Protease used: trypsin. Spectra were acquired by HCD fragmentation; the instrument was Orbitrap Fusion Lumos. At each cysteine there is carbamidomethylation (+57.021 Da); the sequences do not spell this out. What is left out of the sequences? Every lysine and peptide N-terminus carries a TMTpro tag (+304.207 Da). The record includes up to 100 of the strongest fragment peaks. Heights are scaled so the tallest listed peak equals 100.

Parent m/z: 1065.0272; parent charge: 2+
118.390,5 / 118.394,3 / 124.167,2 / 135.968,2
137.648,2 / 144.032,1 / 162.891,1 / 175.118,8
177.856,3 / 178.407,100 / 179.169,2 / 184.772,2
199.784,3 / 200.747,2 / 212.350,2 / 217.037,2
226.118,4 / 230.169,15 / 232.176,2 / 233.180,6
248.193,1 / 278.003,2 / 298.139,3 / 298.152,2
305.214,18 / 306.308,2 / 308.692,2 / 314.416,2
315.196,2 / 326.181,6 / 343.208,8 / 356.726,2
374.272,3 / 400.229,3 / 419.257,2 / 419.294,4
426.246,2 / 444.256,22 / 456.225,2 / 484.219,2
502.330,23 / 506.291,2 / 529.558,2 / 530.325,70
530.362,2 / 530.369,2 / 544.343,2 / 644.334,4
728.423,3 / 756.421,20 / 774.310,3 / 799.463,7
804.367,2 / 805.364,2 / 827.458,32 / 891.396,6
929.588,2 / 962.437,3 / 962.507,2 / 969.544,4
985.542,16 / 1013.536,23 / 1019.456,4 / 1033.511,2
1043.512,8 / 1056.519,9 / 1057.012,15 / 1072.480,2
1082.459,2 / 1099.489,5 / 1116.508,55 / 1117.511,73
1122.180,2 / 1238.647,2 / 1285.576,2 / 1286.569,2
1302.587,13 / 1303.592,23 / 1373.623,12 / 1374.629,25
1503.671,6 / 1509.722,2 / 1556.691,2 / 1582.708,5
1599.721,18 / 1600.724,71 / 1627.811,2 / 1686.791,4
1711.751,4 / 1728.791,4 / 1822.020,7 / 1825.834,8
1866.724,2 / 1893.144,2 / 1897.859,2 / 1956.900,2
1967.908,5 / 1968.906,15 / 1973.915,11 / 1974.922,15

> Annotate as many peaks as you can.
175.118 is y1 +R, 343.208 is y3 +PA, 444.256 is y4 +T, 644.334 is y6 +AE, 804.367 is y7 +C, 891.396 is y8 +S, 962.437 is y9 +A, 1019.456 is y10 +G, 1116.508 is y11 +P, 1302.587 is y12 +W, 1373.623 is y13 +A, 1599.721 is y15 +PE, 530.325 is b2 +PQ, 756.421 is b4 +PE, 827.458 is b5 +A, 1013.536 is b6 +W, 1238.647 is b9 +PGA, 326.181 is y3-NH3, 426.246 is y4-H2O, 1099.489 is y11-NH3, 374.272 is a1, 502.330 is a2, 728.423 is a4, 799.463 is a5, 985.542 is a6, 226.118 is int. PGA, 298.139 is int. PEA, 484.219 is int. PEAW, 305.214 is cleaved tag, 1117.511 is y11+i

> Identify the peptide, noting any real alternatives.
PQPEAWPGASCAETPAR 0.99